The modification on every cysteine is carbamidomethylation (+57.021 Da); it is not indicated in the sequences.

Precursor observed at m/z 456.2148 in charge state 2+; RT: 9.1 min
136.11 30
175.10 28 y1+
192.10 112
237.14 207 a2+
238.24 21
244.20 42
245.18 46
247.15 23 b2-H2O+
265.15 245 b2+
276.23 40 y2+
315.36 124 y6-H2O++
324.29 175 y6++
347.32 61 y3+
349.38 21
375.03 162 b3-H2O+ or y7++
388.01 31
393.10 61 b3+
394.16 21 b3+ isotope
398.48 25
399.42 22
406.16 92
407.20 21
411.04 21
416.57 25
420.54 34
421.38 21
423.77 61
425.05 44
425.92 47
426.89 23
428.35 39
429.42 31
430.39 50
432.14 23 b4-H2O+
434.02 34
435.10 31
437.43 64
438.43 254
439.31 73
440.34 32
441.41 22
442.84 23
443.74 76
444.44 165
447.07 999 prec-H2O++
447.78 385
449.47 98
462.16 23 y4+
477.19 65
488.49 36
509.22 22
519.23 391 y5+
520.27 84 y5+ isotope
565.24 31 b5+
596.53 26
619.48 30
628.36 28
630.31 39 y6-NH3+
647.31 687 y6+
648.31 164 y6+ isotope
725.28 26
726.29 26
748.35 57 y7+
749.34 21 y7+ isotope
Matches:
- YTQGDATR, probability 99%
Modified residues: none
Molecular formula: C37H58N12O15
Precursor error: +0.6 ppm
Bond coverage: 7 of 7
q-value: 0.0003
Stretches of unproven order: none

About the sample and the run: The sample material stems from Magallana gigas. Conditions of this sample: material: gill mitochondria; extract: phosphoprotein-enriched mitochondrial proteins. The proteins underwent trypsin digestion. Peptides were fragmented with CID. MS2 resolution: low (0.5 m/z tolerance).